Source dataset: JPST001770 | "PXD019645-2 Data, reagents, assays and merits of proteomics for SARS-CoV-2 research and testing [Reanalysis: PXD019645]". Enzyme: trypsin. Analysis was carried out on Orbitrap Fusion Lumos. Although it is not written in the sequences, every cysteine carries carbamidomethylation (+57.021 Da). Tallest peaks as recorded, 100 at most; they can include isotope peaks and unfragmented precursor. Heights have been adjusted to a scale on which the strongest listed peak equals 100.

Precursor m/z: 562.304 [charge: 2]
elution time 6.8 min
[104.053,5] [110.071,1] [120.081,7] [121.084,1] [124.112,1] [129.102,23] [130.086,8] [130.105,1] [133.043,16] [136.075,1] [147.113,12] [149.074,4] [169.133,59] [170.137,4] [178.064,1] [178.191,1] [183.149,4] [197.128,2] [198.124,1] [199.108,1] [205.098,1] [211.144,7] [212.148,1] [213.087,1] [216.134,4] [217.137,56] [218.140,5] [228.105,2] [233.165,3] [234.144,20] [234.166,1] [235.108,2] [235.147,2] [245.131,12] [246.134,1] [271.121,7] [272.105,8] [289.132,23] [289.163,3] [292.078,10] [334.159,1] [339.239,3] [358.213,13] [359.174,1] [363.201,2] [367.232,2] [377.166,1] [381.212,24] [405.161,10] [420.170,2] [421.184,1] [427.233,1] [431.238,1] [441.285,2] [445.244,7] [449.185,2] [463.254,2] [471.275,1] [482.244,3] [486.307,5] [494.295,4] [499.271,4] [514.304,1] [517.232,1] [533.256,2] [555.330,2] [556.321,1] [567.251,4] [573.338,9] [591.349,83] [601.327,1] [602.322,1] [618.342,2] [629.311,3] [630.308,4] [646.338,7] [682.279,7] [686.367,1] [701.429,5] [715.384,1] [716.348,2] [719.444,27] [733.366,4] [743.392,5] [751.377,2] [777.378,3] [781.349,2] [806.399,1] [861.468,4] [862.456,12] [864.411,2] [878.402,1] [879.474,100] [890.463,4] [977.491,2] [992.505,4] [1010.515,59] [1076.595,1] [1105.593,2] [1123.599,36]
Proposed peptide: LMCKPIFSK (0.99)
Chemical formula: C51H86N12O12S2 | Residues the ladder does not order: none
Fragment matches:
104.053,imm(M)
120.081,imm(F)
121.084,imm(F) iso1
129.102,y1-H2O
130.086,y1-NH3
130.105,y1-H2O iso1
133.043,imm(C(cam))
147.113,y1
183.149,int PI-CO
211.144,int PI
212.148,int PI iso1
216.134,y2-H2O
217.137,a2
218.140,a2 iso1
234.144,y2
235.108,int FS
235.147,y2 iso1
245.131,b2
246.134,b2 iso1
289.132,int CK
292.078,int MC
339.239,int KPI
358.213,int PIF
363.201,y3-H2O
377.166,a3
381.212,y3
405.161,b3
420.170,int MCK
431.238,y7-H2O++
445.244,int PIFS
486.307,int KPIF
494.295,y4
499.271,int CKPI
533.256,b4
573.338,y5-H2O
591.349,y5
630.308,b5
701.429,y6-H2O
719.444,y6
743.392,b6
861.468,y7-H2O
879.474,y7
890.463,b7
977.491,b8
992.505,y8-H2O
1010.515,y8
1123.599,parent